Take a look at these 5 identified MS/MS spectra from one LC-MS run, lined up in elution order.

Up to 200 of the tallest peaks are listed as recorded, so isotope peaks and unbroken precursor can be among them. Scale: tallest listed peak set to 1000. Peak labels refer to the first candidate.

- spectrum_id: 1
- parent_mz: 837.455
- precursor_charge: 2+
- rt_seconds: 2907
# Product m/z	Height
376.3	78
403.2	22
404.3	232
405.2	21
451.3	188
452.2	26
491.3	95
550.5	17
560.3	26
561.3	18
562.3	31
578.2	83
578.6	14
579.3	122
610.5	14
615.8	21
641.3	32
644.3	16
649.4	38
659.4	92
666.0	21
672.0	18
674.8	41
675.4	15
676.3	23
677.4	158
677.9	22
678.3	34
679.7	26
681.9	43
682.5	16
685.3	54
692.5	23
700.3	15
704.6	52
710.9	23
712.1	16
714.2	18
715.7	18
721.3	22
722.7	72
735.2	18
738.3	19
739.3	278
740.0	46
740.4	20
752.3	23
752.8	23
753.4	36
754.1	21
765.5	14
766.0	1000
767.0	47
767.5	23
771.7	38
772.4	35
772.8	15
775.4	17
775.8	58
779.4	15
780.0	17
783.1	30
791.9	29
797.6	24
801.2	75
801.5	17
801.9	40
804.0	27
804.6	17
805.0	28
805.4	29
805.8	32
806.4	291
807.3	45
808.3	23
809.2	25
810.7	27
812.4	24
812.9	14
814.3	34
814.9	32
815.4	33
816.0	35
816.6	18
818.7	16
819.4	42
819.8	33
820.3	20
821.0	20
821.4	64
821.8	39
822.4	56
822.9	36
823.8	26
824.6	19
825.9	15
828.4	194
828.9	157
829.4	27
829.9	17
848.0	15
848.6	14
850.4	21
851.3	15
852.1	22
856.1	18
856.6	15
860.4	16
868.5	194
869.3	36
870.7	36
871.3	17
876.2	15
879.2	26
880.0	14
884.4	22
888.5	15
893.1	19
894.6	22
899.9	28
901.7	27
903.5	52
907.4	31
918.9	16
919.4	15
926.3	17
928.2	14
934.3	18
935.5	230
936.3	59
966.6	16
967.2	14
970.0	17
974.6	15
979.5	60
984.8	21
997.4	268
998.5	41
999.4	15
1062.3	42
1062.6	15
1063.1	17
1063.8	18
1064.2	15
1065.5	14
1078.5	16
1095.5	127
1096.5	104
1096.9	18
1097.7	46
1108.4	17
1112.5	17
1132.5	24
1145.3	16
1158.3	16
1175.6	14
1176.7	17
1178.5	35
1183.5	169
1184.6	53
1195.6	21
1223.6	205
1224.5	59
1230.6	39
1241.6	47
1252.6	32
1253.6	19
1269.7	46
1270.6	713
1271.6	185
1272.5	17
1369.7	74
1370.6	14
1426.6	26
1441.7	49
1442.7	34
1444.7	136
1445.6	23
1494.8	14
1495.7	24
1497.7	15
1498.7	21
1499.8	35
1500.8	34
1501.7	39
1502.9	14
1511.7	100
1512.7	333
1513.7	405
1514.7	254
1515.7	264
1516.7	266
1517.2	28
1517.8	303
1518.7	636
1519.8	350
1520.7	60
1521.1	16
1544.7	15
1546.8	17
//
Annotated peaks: a1 376.3; b1 404.3; b1 M+1 405.2; y1 451.3; y1 M+1 452.2; b2 491.3; b3-H2O 560.3; b3 578.2; y2 579.3; b4-H2O 659.4; b4 677.4; y3 739.3; b5 806.4; b5 M+1 807.3; p-H2O(2+) 828.4; y4-H2O 850.4; y4 868.5; y4 M+1 869.3; b6 935.5; b6 M+1 936.3; y5-H2O 979.5; y5 997.4; y5 M+1 998.5; b7 1095.5; y7 1183.5; y7 M+1 1184.6; b8 1223.6; b8 M+1 1224.5; y8-H2O 1252.6; y8 1270.6; y8 M+1 1271.6
Potential peptides: {"[TMTpro]-VSSVEEC[Carbamidomethyl]QK[TMTpro]": "99%"}
Chemical formula: C58[13C]14H122N14[15N]4O24S
Theoretical neutral mass: 1672.8951 Da
Share of listed intensity explained: 34%
Backbone bonds with an ion: 8 of 8

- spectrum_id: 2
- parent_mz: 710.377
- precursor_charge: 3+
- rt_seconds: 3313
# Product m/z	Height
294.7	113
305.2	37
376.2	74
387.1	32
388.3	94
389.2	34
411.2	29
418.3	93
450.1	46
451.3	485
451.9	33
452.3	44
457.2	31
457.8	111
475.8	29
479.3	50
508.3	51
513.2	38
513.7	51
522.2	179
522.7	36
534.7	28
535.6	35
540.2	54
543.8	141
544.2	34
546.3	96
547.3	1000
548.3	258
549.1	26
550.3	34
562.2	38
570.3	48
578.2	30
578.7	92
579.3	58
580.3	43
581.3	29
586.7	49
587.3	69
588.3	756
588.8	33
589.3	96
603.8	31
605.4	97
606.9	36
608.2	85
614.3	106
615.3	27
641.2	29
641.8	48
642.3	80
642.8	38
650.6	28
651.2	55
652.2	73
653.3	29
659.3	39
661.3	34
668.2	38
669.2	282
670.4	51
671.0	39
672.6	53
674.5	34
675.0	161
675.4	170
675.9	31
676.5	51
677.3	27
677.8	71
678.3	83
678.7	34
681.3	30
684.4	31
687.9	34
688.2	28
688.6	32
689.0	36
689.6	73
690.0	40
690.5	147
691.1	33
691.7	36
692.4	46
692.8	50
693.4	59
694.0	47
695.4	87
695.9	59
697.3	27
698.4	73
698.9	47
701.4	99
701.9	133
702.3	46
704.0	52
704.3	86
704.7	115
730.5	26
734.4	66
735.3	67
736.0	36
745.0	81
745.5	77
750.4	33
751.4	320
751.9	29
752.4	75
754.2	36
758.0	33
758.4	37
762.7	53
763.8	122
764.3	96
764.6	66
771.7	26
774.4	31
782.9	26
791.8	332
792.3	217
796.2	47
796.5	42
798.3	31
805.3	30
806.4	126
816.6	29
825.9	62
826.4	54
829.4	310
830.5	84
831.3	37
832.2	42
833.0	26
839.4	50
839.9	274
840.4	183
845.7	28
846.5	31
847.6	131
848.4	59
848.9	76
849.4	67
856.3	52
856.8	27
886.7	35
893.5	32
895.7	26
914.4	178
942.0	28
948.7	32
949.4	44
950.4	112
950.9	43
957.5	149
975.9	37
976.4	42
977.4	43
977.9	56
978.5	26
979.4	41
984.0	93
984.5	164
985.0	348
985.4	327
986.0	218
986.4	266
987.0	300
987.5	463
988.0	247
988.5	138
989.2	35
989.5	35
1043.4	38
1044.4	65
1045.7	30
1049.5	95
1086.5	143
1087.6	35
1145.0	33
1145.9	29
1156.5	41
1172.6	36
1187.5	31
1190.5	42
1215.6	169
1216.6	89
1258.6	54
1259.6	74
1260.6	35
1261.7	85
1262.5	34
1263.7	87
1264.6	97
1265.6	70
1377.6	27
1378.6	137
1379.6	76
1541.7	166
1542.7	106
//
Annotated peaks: y2(2+) 294.7; b1 418.3; y1 451.3; y4(2+) 457.8; b7(2+) 543.8; b2 547.3; b2 M+1 548.3; y2 588.3; b8(2+) 608.2; b4 701.4; p-H2O(3+) 704.7; y3 751.4; y10(2+) 791.8; b5 829.4; b5 M+1 830.5; b11(2+) 839.9; y11-H2O(2+) 847.6; y4 914.4; b6 957.5; y5 1043.4; b7 1086.5; b7 M+1 1087.6; y6 1172.6; b8 1215.6; b8 M+1 1216.6; b9 1378.6; b9 M+1 1379.6; b10 1541.7; b10 M+1 1542.7
Potential peptides: {"[TMTpro]-LEPGQQEEYYHK[TMTpro]": "99%"}
Chemical formula: C84[13C]14H147N19[15N]4O29
Theoretical neutral mass: 2128.1086 Da
Share of listed intensity explained: 34%
Backbone bonds with an ion: 10 of 11

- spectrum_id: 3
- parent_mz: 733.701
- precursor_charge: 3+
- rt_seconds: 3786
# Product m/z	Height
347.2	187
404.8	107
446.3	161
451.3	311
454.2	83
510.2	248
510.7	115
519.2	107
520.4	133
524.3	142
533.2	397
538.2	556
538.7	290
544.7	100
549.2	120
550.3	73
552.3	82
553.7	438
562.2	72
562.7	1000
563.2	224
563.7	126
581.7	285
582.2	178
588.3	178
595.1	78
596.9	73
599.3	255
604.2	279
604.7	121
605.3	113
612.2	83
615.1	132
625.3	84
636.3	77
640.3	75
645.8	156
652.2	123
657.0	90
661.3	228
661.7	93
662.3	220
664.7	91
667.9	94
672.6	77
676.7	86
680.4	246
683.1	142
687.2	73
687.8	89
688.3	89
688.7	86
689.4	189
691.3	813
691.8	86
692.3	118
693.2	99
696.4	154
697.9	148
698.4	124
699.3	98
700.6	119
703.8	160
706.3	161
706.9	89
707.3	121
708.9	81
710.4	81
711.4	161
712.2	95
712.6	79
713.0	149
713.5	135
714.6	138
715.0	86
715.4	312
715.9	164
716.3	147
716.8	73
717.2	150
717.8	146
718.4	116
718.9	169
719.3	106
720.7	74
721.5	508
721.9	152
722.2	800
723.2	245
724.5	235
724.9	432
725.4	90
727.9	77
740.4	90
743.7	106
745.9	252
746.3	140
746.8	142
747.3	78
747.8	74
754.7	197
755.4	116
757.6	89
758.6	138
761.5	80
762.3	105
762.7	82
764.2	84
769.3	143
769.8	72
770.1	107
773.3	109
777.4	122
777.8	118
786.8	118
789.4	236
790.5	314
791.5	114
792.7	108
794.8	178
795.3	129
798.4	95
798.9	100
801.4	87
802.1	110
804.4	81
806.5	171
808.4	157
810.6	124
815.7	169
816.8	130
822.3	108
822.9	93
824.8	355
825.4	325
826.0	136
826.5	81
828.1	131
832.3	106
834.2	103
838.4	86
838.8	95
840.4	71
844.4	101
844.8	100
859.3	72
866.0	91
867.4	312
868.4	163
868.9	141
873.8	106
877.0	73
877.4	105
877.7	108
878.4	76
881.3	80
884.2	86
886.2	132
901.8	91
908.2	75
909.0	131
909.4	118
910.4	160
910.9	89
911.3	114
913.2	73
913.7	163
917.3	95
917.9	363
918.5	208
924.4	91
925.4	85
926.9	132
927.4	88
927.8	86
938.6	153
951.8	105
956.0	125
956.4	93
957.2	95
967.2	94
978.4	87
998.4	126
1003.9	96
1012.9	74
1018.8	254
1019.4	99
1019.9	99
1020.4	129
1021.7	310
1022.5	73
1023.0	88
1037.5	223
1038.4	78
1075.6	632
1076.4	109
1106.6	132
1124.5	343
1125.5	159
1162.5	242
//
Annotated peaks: y4 or y9(2+) 446.3; y5 or b2 533.2; y11(2+) 538.2; y6 604.2; y13(2+) or b9-H2O(2+) 645.8; b3 661.3; y7 691.3; y14(2+) 696.4; y15(2+) 769.8; y8 804.4; b4 808.4; b13-H2O(2+) or y16-H2O(2+) 824.8; b5 909.4; b15-H2O(2+) 917.9; y10 978.4; b17(2+) 1012.9; b6 1037.5; b6 M+1 1038.4; y11 1075.6; y11 M+1 1076.4; b7 1124.5; b7 M+1 1125.5; y12 1162.5
Potential peptides: {"[TMTpro]-DIQM[Oxidation]TQSPSSLSASVGDR": "99%"}
Chemical formula: C83[13C]7H152N24[15N]2O35S
Theoretical neutral mass: 2198.0810 Da
Share of listed intensity explained: 19%
Backbone bonds with an ion: 10 of 17

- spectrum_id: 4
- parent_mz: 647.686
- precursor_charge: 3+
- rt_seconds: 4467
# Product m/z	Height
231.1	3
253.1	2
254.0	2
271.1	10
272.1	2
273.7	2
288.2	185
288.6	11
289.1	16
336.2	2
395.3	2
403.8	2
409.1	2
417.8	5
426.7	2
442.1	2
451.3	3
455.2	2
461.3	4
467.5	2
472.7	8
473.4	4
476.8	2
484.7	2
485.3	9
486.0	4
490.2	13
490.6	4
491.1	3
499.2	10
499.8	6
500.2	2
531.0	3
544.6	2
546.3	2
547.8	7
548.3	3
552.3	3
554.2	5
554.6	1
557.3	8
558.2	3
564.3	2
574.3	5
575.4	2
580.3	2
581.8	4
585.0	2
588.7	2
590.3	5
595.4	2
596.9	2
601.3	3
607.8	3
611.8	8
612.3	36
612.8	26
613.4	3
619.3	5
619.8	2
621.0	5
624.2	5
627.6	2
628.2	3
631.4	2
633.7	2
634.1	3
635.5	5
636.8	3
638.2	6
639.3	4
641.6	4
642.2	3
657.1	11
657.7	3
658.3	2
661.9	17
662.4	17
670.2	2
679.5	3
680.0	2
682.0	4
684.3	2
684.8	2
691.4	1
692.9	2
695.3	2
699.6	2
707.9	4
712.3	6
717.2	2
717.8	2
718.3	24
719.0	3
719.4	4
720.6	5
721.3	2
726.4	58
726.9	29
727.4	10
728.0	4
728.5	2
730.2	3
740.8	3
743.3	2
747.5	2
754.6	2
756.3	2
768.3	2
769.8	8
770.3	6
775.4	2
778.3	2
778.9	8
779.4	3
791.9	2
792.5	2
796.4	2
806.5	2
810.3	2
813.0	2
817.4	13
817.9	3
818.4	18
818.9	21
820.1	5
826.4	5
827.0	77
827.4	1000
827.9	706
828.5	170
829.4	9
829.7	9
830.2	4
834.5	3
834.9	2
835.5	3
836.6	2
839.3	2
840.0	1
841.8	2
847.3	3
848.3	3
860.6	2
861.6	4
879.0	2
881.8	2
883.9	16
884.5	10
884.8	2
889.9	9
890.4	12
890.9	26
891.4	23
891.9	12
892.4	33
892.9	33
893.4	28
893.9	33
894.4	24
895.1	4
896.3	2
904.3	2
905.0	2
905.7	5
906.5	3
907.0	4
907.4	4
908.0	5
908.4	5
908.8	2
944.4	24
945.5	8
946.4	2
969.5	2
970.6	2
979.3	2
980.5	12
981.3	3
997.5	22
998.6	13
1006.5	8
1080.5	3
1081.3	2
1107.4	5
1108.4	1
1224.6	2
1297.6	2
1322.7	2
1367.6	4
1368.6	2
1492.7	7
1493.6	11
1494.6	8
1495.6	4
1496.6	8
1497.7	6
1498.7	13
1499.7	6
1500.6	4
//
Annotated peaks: y2 288.2; b7(2+) 612.3; y6 718.3; b9(2+) 726.4; b11(2+) 827.4; y8 944.4; y8 M+1 945.5; b5 997.5; b5 M+1 998.6
Potential peptides: {"[TMTpro]-RIPYYPEVESDLR": "99%"}
Chemical formula: C82[13C]7H138N20[15N]2O26
Theoretical neutral mass: 1940.0328 Da
Share of listed intensity explained: 41%
Backbone bonds with an ion: 4 of 12

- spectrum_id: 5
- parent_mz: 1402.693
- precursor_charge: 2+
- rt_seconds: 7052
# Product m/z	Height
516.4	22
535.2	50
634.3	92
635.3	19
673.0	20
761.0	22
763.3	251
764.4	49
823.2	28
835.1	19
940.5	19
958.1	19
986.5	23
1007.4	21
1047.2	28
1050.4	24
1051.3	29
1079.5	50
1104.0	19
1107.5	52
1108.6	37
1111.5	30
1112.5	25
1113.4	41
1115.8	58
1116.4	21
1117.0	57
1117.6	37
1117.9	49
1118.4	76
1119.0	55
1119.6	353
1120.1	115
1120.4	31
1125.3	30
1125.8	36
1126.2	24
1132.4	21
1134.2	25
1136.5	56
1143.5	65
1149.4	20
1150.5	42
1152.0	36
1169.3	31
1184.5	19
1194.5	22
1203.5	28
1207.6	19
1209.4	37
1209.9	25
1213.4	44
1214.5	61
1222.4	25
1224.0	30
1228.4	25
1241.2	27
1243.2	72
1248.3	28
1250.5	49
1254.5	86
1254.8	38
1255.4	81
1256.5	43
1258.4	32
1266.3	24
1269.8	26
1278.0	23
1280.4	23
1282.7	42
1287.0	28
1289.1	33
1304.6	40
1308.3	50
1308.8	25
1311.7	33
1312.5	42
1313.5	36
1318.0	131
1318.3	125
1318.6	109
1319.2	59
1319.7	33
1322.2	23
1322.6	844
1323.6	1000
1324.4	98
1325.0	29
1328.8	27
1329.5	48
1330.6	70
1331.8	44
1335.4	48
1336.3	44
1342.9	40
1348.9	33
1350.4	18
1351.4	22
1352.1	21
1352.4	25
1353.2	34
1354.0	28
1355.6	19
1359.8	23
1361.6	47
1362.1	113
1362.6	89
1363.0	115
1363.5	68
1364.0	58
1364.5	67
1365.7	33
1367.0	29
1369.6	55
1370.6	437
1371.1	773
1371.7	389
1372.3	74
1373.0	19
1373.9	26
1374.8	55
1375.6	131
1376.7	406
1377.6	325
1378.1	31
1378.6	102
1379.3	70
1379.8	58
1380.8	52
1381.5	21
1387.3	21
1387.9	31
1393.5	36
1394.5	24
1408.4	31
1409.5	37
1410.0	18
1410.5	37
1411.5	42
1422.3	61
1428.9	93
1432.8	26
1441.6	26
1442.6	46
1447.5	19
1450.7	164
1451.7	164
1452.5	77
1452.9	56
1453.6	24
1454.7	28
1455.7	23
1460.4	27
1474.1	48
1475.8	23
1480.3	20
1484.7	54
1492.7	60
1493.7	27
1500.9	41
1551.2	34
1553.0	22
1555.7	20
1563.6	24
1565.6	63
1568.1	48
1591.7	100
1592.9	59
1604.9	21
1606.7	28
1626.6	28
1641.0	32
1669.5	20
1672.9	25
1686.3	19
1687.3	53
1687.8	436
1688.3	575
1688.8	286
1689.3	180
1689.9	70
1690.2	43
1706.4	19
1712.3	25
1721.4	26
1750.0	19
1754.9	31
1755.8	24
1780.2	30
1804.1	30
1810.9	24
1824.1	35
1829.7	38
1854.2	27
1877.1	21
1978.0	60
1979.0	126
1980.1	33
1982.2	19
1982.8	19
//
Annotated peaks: y4 516.4; b2 535.2; b3 634.3; b3 M+1 635.3; b4 763.3; b4 M+1 764.4; y8 1050.4; b7 1136.5; y9 1213.4; b10-NH3 1475.8; b10 1492.7; b10 M+1 1493.7; b11 1591.7; b11 M+1 1592.9; b12 1754.9; b12 M+1 1755.8
Potential peptides: {"[TMTpro]-TEVEPFENIEVYNLM[Oxidation]C[Carbamidomethyl]DLLR": "90%"}
Chemical formula: C117[13C]7H195N27[15N]2O40S2
Theoretical neutral mass: 2803.3733 Da
Share of listed intensity explained: 7%
Backbone bonds with an ion: 8 of 19

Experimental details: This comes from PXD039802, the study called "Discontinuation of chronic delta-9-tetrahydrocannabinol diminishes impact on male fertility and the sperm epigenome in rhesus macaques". Derived from Macaca mulatta. Sample details: run type: fraction series; material: seminal fluid; mixed conditions: pre-THC, moderate THC, heavy THC and post-discontinuation samples plus pooled reference. Proteolytic enzyme: trypsin. Measured on Orbitrap Fusion. Low-resolution MS/MS; allow 0.5 m/z on fragment masses.